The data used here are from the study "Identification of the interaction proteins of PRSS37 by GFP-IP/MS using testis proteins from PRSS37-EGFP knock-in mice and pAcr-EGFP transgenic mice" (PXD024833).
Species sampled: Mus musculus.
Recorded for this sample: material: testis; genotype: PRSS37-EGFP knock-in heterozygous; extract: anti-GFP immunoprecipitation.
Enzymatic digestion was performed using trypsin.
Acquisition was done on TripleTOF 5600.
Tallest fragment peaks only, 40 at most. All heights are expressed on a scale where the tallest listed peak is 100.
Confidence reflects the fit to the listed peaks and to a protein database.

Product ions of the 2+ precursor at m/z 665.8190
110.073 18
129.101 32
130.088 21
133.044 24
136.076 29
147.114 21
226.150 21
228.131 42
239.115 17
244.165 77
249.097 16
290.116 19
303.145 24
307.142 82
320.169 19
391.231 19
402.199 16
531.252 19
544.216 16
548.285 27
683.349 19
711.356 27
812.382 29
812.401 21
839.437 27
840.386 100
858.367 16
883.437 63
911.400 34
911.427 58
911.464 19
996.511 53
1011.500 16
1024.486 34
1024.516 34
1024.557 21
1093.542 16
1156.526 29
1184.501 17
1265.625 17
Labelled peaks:
y1	147.114
y2	307.142
y8	1011.500
b2	320.169
b4	548.285
b5	711.356
b6	840.386
b7	911.427
b8	1024.516
y1-H2O	129.101
y1-NH3	130.088
y2-NH3	290.116
b2-NH3	303.145
b4-NH3	531.252
a6	812.401
a7	883.437
Imm-C(cam)	133.044
Imm-Y	136.076
Peptide call: YRVEYEALC[Carbamidomethyl]K (fairly confident)
Mods: carbamidomethylation on C9 | Error: -11.5 ppm | Share of listed intensity explained: 52% | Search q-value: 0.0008 | Protein: Intraflagellar transport protein 20 homolog (Ift20, Q61025) | Location: 107-116 | Measured neutral mass: 1329.623 Da | Residues the ladder does not order: Y1-R2, V3-E4